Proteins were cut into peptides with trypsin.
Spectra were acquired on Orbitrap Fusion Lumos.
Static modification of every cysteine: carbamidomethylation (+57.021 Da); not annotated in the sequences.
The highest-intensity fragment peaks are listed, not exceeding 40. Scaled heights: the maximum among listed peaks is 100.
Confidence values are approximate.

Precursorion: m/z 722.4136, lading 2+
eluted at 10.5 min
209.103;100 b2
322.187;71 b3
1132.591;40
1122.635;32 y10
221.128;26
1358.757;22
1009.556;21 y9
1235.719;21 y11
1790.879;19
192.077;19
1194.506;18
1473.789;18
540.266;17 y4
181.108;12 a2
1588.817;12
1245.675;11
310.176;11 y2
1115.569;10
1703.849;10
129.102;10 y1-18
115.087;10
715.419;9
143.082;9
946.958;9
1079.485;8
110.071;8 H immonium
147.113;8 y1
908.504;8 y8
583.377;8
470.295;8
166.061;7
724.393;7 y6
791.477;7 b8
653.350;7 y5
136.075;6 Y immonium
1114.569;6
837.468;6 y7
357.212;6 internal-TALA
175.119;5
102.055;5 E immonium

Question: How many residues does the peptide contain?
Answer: The peptide is 13 residues long.

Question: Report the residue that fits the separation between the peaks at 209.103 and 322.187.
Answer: Peak-to-peak difference 113.084; matches leucine or isoleucine (L/I), residue mass 113.084.

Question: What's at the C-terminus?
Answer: Lysine, i.e. K.

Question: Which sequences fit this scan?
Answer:
1. AHILTALAITEYK (prob. 0.99)

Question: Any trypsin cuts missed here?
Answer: No.

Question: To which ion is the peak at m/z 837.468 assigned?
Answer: The peak at m/z 837.468 is assigned to y7, which represents the last 7 residues (LAITEYK), charge 1+.

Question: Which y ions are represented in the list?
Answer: y1, y2, y4, y5, y6, y7, y8, y9, y10 and y11.

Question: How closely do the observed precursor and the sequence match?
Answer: The calculated m/z is 722.4139, so the error is -0.5 ppm.